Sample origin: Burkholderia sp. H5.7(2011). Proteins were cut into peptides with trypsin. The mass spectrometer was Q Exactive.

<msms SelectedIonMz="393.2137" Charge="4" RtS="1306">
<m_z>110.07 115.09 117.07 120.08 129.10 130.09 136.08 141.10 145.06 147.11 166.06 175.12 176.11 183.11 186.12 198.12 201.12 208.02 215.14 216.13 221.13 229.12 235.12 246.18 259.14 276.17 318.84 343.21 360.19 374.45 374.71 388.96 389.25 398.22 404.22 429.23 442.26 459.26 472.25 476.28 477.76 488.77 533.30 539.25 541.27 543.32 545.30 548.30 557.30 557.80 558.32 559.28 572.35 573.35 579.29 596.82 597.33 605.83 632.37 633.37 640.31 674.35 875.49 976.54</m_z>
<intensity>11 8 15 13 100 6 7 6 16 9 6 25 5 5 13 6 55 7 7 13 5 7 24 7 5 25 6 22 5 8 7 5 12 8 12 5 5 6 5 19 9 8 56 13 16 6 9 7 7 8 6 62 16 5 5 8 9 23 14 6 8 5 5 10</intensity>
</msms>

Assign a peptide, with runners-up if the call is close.
GSSKPHTDKVGSITR, 0.99

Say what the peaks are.
175.12 (y1); 276.17 (y2); 389.25 (y3); 476.28 (y4); 533.30 (y5); 632.37 (y6); 875.49 (y8); 976.54 (y9); 488.77 (y9^2); 557.30 (y10^2); 605.83 (y11^2); 404.22 (y11^3); 145.06 (b2); 360.19 (b4); 259.14 (y2-NH3); 186.12 (y3-H2O^2); 459.26 (y4-NH3); 548.30 (y10-H2O^2); 596.82 (y11-H2O^2); 117.07 (a2); 388.96 (precursor-NH3^4); 579.29 (PHTDK internal); 110.07 (H immonium); 597.33 (y11-H2O^2 iso1)

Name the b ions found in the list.
b2 and b4.

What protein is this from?
Large ribosomal subunit protein uL11 (rplK, A0A0J5VZW2, Burkholderia cepacia), residues 89 to 103; number of other genes with the same peptide: 1.

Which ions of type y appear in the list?
y1, y2, y3, y4, y5, y6, y8, y9, y10 and y11.